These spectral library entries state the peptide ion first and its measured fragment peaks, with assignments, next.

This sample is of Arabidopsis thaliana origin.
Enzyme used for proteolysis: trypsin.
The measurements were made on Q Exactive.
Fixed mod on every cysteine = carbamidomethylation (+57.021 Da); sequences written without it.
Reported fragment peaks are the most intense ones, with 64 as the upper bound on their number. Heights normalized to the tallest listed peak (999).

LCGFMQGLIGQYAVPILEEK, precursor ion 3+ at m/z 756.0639
<peaks>
- 405.205;61 y3
- 453.273;88 int PILE
- 478.211;40 b4
- 518.288;141 y4
- 575.314;22
- 582.321;72 int PILEE
- 586.322;40 y10-H2O++
- 609.254;28 b5
- 616.340;61
- 631.360;43 y5
- 649.336;34
- 674.381;30
- 685.327;32
- 710.407;43 y6-H2O
- 728.422;999 y6
- 731.366;50
- 737.319;30 b6
- 747.377;47
- 766.347;30 a7
- 794.335;243 b7
- 827.496;231 y7
- 830.440;57
- 839.512;101
- 879.424;81 a8
- 889.415;79 b8-H2O
- 898.532;305 y8
- 907.423;325 b8
- 1003.466;61 b9-NH3
- 1020.508;115 b9
- 1061.593;319 y9
- 1205.583;162 b11
- 1246.676;284 y11
</peaks>
Probability correct: 99%

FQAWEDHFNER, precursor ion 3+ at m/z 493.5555
<peaks>
- 464.699;124 y7-H2O++
- 550.287;101
- 556.317;133
- 558.240;184
- 565.274;250 y4
- 566.742;156 y8++
- 588.371;159
- 602.264;298 y9++
- 657.777;350 y10-NH3++
- 702.413;545
- 815.508;999
- 817.355;228 y6
- 946.402;270 y7
</peaks>
Probability correct: 99%

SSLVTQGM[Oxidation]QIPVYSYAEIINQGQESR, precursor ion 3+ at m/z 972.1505
<peaks>
- 387.233;79
- 429.217;116
- 447.223;67 int PVYS
- 470.267;39 b5-H2O
- 488.275;57 b5
- 519.259;43 y4
- 531.272;29
- 546.264;24
- 557.238;33
- 562.233;35
- 576.274;281 y5
- 579.809;58
- 592.282;45
- 598.323;42 b6-H2O
- 610.286;26 int PVYSY
- 616.330;58 b6
- 629.325;69
- 647.326;24
- 658.288;37
- 675.317;96
- 681.324;49 int PVYSYA
- 687.310;36 y6-NH3
- 704.332;192 y6
- 710.864;28
- 762.359;29
- 774.381;53
- 779.372;34
- 801.362;130 y7-NH3
- 810.369;210
- 818.378;922 y7
- 829.343;45
- 833.424;36
- 837.418;38
- 864.423;31
- 871.445;38
- 874.416;32
- 891.413;62
- 914.436;149 y8-NH3
- 923.455;100
- 931.462;999 y8
- 942.428;51
- 948.447;153 b9
- 997.533;67 b10-CH4SO
- 1025.510;58
- 1036.533;46
- 1044.543;639 y9
- 1061.534;757 b10
- 1103.528;88
- 1120.559;114
- 1155.598;57 y10-H2O
- 1173.589;665 y10
- 1244.631;634 y11
- 1257.652;223 b12
- 1407.697;242 y12
- 1494.718;297 y13
- 1657.790;388 y14
- 1853.909;851 y16
</peaks>
Probability correct: 99%